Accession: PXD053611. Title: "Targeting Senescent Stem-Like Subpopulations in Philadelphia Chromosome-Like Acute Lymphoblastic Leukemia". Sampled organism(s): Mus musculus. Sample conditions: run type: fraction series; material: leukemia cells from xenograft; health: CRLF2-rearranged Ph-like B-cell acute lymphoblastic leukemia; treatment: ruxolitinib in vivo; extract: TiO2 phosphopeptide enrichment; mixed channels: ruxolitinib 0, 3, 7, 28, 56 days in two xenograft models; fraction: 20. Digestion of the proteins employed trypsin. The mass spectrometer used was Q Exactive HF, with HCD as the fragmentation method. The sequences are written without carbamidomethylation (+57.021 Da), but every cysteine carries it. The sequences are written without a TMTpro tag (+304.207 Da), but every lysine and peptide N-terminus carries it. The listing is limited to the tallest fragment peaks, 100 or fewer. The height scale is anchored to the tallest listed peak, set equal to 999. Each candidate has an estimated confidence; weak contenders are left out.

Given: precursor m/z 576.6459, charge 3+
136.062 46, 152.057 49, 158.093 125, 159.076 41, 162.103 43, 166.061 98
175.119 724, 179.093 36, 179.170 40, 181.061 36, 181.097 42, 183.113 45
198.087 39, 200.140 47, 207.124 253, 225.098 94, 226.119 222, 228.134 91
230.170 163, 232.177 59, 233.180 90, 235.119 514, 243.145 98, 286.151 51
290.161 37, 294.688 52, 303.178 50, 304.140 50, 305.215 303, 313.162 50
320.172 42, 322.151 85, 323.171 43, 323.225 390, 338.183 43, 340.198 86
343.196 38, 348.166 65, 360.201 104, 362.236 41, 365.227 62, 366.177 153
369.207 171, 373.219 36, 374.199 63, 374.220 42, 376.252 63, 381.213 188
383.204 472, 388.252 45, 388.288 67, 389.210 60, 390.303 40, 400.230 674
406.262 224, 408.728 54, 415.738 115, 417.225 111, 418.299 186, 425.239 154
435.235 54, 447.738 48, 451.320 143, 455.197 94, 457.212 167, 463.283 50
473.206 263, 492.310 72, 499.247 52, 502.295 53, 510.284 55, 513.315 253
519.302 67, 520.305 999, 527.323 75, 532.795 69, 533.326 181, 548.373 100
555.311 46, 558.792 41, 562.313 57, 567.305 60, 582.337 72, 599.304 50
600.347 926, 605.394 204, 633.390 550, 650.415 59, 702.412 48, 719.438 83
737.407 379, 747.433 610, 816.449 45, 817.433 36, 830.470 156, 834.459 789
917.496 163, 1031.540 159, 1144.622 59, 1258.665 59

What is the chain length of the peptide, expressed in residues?
The peptide is 12 residues long.

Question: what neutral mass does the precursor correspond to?
1726.916 Da, calculated as (m/z − 1.00728) × 3.

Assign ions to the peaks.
[(158.09, "y(1)-NH3"), (175.12, "y(1)"), (200.14, "internal NL-CO"), (207.12, "internal PH-CO"), (225.10, "internal HS"), (226.12, "internal PQ"), (228.13, "internal NL"), (235.12, "internal PH"), (286.15, "y(2)-NH3"), (303.18, "y(2)"), (304.14, "internal PHS-H2O"), (305.22, "intact tag"), (320.17, "internal HSL-H2O"), (322.15, "internal PHS"), (338.18, "internal HSL"), (360.20, "y(6)-H2O^2+"), (369.21, "y(6)^2+"), (383.20, "y(3)-NH3"), (400.23, "y(3)"), (406.26, "b(1)"), (408.73, "y(7)-H2O^2+"), (435.24, "internal PHSL"), (492.31, "a(2)"), (502.30, "b(2)-H2O"), (513.32, "y(4)"), (520.31, "b(2)"), (555.31, "prec-CH4SO^3+"), (582.34, "y(5)-H2O"), (599.30, "b(8)-H2O^2+"), (600.35, "y(5)"), (605.39, "a(3)"), (633.39, "b(3)"), (719.44, "a(4)"), (737.41, "y(6)"), (747.43, "b(4)"), (816.45, "y(7)-H2O"), (817.43, "y(7)-NH3"), (830.47, "b(5)-CH4SO"), (834.46, "y(7)"), (917.50, "y(8)-CH4SO"), (1031.54, "y(9)-CH4SO"), (1144.62, "y(10)-CH4SO"), (1258.67, "y(11)-CH4SO")]

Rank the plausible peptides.
TNLNM[Oxidation]PHSLPQR
P(correct): 99%
Close rivals: none close

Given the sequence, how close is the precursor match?
That is an error of +2.9 ppm, since the calculated m/z is 576.6443.

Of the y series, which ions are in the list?
y1, y2, y3, y4, y5, y6 and y7.